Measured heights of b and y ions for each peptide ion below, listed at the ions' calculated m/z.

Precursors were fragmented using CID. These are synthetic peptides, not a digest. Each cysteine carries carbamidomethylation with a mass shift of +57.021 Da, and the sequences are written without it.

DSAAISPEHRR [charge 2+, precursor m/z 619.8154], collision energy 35
175.119	1	y1
274.103	4	b3
331.220	3	y2
345.140	10	b4
391.207	2	y6++
447.749	2	y7++
458.225	2	b5
468.279	20	y3
483.267	1	y8++
518.786	5	y9++
532.760	3	b10++
545.257	2	b6
562.302	100	y10++
642.309	1	b7
694.374	2	y5
771.352	1	b8
781.406	2	y6
908.411	1	b9
1064.512	2	b10

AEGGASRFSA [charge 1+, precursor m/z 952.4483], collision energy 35
324.155	1	y3
386.167	1	b5
473.199	1	b6
480.257	2	y4
567.289	1	y5
629.300	12	b7
638.326	1	y6
695.347	2	y7
752.369	100	y8
776.369	2	b8
863.401	6	b9
881.411	22	y9

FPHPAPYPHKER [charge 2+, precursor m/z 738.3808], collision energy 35
245.128	1	b2
304.162	1	y2
382.187	3	b3
405.700	1	b7++
415.219	1	y6++
432.257	1	y3
463.746	2	y7++
479.240	1	b4
499.264	3	y8++
547.791	13	y9++
550.277	1	b5
569.315	1	y4
616.320	100	y10++
647.330	1	b6
651.325	1	b11++
664.847	3	y11++
666.368	3	y5
810.393	1	b7
829.432	1	y6
926.484	10	y7
997.521	12	y8
1044.505	1	b9
1094.574	12	y9
1172.600	1	b10
1231.633	1	y10
1301.643	1	b11
1328.686	1	y11

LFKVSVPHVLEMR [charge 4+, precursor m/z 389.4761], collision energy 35
175.119	8	y1
195.131	1	b3++
218.105	1	y3++
244.665	2	b4++
261.160	8	b2
262.143	2	y6+++
274.647	4	y4++
288.181	3	b5++
294.494	3	y7+++
303.517	2	b8+++
306.159	9	y2
324.181	19	y5++
336.539	7	b9+++
337.715	5	b6++
356.527	1	y9+++
374.234	8	b10+++
389.255	1	b3
392.710	1	y6++
417.248	2	b11+++
432.248	13	y11+++
435.202	10	y3
441.237	56	y7++
454.771	11	b8++
481.271	100	y12+++
488.323	2	b4
504.305	4	b9++
534.287	8	y9++
548.286	9	y4
560.847	1	b10++
575.355	2	b5
583.821	11	y10++
625.369	1	b11++
647.354	4	y5
674.424	1	b6
721.403	1	y12++
771.476	1	b7
784.413	1	y6
881.466	1	y7
908.535	1	b8

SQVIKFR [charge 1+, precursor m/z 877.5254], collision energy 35
315.166	61	b3
322.187	8	y2
428.250	30	b4
450.282	10	y3
556.345	8	b5
563.366	12	y4
662.435	13	y5
703.414	100	b6
790.493	4	y6

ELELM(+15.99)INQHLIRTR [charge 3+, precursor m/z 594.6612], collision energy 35
175.119	1	y1
243.134	5	b2
273.180	2	y4++
276.167	4	y2
329.722	5	y5++
372.177	4	b3
398.251	10	y6++
432.268	2	y3
462.280	7	y7++
485.261	2	b4
519.302	55	y8++
545.352	3	y4
562.774	7	b9++
575.844	67	y9++
619.316	1	b10++
632.296	2	b5
649.362	100	y10++
658.436	2	y5
705.904	69	y11++
745.380	11	b6
753.909	25	b12++
770.425	81	y12++
795.495	2	y6
804.432	2	b13++
859.423	1	b7
923.553	1	y7
987.482	1	b8
1124.541	1	b9
1237.625	1	b10
1350.709	1	b11

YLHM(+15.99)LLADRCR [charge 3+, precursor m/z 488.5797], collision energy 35
168.078	1	y2++
175.119	1	y1
246.129	9	y3++
277.155	8	b2
281.128	1	b4++
303.642	1	y4++
335.150	1	y2
337.670	1	b5++
339.161	4	y5++
394.212	1	b6++
395.703	3	y6++
414.214	10	b3
452.245	7	y7++
491.251	1	y3
525.763	33	y8++
561.249	2	b4
594.292	100	y9++
606.278	1	y4
645.310	1	b10++
650.834	11	y10++
674.333	1	b5
677.315	1	y5
787.417	1	b6
790.399	1	y6
858.454	1	b7
903.483	1	y7
973.481	2	b8
1050.518	1	y8

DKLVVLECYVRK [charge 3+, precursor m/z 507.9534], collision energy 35
147.113	2	y1
179.110	1	b3++
244.129	8	b2
278.179	1	b5++
283.176	3	y4++
303.214	2	y2
357.213	7	b3
363.192	5	y5++
399.242	3	b7++
402.282	6	y3
456.282	8	b4
479.257	14	b8++
484.255	15	y7++
533.789	21	y8++
555.350	5	b5
560.789	2	b9++
565.346	7	y4
583.324	58	y9++
610.323	2	b10++
639.866	100	y10++
668.434	7	b6
688.374	29	b11++
703.913	2	y11++
725.376	7	y5
797.477	2	b7
854.419	3	y6
957.507	1	b8
967.503	2	y7
1066.571	1	y8
1120.571	1	b9
1219.639	1	b10

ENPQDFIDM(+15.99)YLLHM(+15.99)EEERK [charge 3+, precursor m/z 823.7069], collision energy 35
244.093	11	b2
303.214	7	y2
341.146	59	b3
419.192	8	y6++
432.257	5	y3
469.204	1	b4
487.722	27	y7++
544.264	24	y8++
561.299	7	y4
584.231	7	b5
600.806	10	y9++
682.337	14	y10++
690.342	6	y5
755.855	61	y11++
813.369	100	y12++
816.872	6	b13++
837.377	9	y6
844.384	4	b7
954.911	1	b15++
959.411	7	b8
974.436	4	y7
1064.988	8	y16++
1083.953	8	b17++
1087.520	4	y8
1162.004	6	b18++
1200.604	1	y9
1382.593	2	b11
1495.677	2	b12
1510.703	1	y11